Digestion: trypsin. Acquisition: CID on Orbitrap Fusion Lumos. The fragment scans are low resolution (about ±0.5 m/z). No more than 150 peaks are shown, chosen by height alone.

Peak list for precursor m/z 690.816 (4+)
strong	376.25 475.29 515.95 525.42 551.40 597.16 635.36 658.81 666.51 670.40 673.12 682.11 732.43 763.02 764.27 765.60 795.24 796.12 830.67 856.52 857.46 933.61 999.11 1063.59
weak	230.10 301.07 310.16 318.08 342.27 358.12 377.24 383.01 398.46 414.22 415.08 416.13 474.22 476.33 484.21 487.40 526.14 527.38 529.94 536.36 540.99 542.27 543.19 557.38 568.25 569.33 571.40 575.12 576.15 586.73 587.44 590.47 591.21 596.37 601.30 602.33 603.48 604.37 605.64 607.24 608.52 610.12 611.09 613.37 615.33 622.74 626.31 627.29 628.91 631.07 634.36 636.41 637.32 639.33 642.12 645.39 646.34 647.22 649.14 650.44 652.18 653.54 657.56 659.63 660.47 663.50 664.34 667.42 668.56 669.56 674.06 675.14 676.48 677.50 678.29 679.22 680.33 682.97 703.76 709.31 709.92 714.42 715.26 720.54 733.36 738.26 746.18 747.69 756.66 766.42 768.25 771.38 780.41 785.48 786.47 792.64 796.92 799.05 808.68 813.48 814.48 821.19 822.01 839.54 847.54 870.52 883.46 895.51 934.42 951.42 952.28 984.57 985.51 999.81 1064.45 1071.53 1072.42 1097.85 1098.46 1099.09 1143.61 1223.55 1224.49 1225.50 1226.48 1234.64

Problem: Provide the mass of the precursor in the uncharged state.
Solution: 2759.235 Da, the result of (m/z minus 1.00728) times 4.

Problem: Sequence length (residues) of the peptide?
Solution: 24 residues.

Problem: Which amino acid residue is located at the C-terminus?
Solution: Lysine (K).

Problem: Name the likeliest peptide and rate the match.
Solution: (+229.16)-GEGEPC(+57.02)GGGAAGGGHC(+57.02)APGMEC(+57.02)VK(+229.16) - 0.99

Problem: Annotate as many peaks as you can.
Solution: 856.52 b(17)++ | 376.25 y(1) | 525.42 y(7)++ | 475.29 y(2) | 795.24 y(13)++ | 635.36 y(3) | 933.61 b(19)++ | 999.11 b(20)++ | 551.40 b(10)++ | 830.67 y(14)++ | 1063.59 b(21)++ | 764.27 y(4) | 602.33 b(4) | 636.41 y(3) 13C | 476.33 y(2) 13C | 377.24 y(1) 13C | 895.51 y(5) | 603.48 b(4) 13C